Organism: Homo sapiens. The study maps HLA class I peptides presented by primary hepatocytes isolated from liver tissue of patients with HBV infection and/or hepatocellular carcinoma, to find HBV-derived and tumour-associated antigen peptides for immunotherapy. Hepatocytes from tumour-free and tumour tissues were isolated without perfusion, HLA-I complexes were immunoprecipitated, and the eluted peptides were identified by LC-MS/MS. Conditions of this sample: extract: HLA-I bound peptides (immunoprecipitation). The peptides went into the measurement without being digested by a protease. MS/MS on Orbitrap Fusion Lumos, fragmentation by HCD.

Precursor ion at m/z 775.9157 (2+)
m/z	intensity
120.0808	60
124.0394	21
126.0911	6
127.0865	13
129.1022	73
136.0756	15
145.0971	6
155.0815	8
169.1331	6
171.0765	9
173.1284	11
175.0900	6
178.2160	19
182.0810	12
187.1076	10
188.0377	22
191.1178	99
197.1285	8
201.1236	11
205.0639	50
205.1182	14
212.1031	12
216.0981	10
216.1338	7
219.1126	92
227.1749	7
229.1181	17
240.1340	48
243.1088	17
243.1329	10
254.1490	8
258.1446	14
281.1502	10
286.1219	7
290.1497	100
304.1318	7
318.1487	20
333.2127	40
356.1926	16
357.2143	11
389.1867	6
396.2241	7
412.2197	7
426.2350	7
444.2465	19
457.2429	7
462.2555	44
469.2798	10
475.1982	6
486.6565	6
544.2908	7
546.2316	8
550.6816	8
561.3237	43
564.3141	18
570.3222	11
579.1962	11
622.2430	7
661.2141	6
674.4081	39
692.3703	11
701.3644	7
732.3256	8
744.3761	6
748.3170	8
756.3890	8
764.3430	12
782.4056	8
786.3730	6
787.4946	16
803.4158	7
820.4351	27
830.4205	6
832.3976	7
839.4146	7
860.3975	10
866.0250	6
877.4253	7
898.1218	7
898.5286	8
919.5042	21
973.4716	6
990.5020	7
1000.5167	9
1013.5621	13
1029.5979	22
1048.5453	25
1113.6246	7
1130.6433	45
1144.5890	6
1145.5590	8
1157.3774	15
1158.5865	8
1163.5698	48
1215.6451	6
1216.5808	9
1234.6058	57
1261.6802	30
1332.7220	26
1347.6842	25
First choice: AFAMTNQILVEKSV
Probability: 0.99
Molecular formula: C69H115N17O21S
Mass error: -0.4 ppm
Cleavages seen: 10 of 13
Protein: Carbamoyl-phosphate synthase [ammonia], mitochondrial (CPS1, P31327)
Residues: 613-626
Neutral mass: 1549.817 Da
Residues whose order the peaks leave open: A1-F2, N6-Q7, S13-V14
Annotation: 290.1497 is b3, 191.1178 is a2, 219.1126 is b2, 120.0808 is immonium F, 240.1340 is int EK-H2O, 1130.6433 is y10, 462.2555 is y4, 561.3237 is y5, 333.2127 is y3, 674.4081 is y6, 1261.6802 is y11, 1332.7220 is y12, 1029.5979 is y9, 444.2465 is y4-H2O, 229.1181 is int VE, 243.1088 is int NQ, 787.4946 is y7, 356.1926 is int NQI, 205.1182 is y2, 258.1446 is int EK, 764.3430 is b7, 201.1236 is int VE-CO, 357.2143 is int VEK, 860.3975 is b8-NH3, 216.0981 is int TN, 469.2798 is int NQIL, 187.1076 is y2-H2O, 898.5286 is y8-NH3, 457.2429 is int TNQI, 304.1318 is int AMT, 1113.6246 is y10-NH3, 227.1749 is int IL, 216.1338 is int KS, 990.5020 is b9, 286.1219 is int AMT-H2O, 877.4253 is b8, 973.4716 is b9-NH3, 475.1982 is int MTNQ
Looks chimeric with: GM[+15.9949]IADEVQQRFEL, 2+, precursor 776.38. Ions: 205.0639 is b2, 318.1487 is b3, 389.1867 is b4, 564.3141 is y4, 692.3703 is y5, 732.3256 is b7, 820.4351 is y6, 919.5042 is y7, 1048.5453 is y8, 1163.5698 is y9, 1234.6058 is y10, 1347.6842 is y11